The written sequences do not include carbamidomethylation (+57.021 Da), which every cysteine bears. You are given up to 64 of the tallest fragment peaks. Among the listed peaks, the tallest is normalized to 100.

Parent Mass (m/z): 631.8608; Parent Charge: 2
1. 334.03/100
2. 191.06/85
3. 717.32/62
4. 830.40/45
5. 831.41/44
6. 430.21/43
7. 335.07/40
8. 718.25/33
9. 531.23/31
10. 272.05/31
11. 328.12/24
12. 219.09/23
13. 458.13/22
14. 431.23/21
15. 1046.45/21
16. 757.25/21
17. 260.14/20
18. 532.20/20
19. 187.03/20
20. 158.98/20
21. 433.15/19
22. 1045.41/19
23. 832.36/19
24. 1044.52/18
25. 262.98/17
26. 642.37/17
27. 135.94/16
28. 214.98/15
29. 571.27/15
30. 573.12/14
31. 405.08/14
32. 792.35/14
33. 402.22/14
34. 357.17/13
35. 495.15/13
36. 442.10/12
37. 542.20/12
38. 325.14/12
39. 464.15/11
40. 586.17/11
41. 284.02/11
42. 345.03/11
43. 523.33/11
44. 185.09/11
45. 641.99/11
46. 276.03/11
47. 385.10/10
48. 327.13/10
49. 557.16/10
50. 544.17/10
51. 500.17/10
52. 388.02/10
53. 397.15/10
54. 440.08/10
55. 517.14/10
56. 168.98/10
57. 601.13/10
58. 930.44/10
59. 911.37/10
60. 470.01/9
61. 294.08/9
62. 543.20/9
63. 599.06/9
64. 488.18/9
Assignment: AFDVLWTGILK
Confidence in the match: confident
PTMs: none
Elemental formula: C62H95N13O15
Calculated monoisotopic mass: 1261.7071 Da
Backbone bonds with an ion: 7 of 10
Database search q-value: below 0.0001
Precursor neutral mass: 1261.707 Da
Stretches of unproven order: A1-F2, G8-I9, L10-K11
Fragment ions:
1. 334.03/100 (b3)
2. 191.06/85 (a2)
3. 717.32/62 (y6)
4. 830.40/45 (y7)
5. 831.41/44 (unassigned)
6. 430.21/43 (y4)
7. 335.07/40 (unassigned)
8. 718.25/33 (y6 13C)
9. 531.23/31 (y5)
10. 272.05/31 (unassigned)
11. 328.12/24 (unassigned)
12. 219.09/23 (b2)
13. 458.13/22 (unassigned)
14. 431.23/21 (unassigned)
15. 1046.45/21 (unassigned)
16. 757.25/21 (unassigned)
17. 260.14/20 (y2)
18. 532.20/20 (unassigned)
19. 187.03/20 (unassigned)
20. 158.98/20 (immonium W)
21. 433.15/19 (b4)
22. 1045.41/19 (unassigned)
23. 832.36/19 (unassigned)
24. 1044.52/18 (y9)
25. 262.98/17 (unassigned)
26. 642.37/17 (unassigned)
27. 135.94/16 (unassigned)
28. 214.98/15 (unassigned)
29. 571.27/15 (unassigned)
30. 573.12/14 (unassigned)
31. 405.08/14 (a4)
32. 792.35/14 (unassigned)
33. 402.22/14 (unassigned)
34. 357.17/13 (unassigned)
35. 495.15/13 (unassigned)
36. 442.10/12 (unassigned)
37. 542.20/12 (unassigned)
38. 325.14/12 (unassigned)
39. 464.15/11 (unassigned)
40. 586.17/11 (unassigned)
41. 284.02/11 (unassigned)
42. 345.03/11 (unassigned)
43. 523.33/11 (unassigned)
44. 185.09/11 (unassigned)
45. 641.99/11 (unassigned)
46. 276.03/11 (unassigned)
47. 385.10/10 (unassigned)
48. 327.13/10 (unassigned)
49. 557.16/10 (unassigned)
50. 544.17/10 (unassigned)
51. 500.17/10 (unassigned)
52. 388.02/10 (unassigned)
53. 397.15/10 (unassigned)
54. 440.08/10 (unassigned)
55. 517.14/10 (unassigned)
56. 168.98/10 (unassigned)
57. 601.13/10 (unassigned)
58. 930.44/10 (unassigned)
59. 911.37/10 (unassigned)
60. 470.01/9 (unassigned)
61. 294.08/9 (unassigned)
62. 543.20/9 (unassigned)
63. 599.06/9 (unassigned)
64. 488.18/9 (unassigned)

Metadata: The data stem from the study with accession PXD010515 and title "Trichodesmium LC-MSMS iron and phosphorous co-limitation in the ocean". In terms of species, the sample is from Trichodesmium erythraeum IMS101. The sample: strain: IMS101. Proteolysis: trypsin. The peptides were measured on Orbitrap Fusion. The fragment scans are low resolution (about ±0.5 m/z).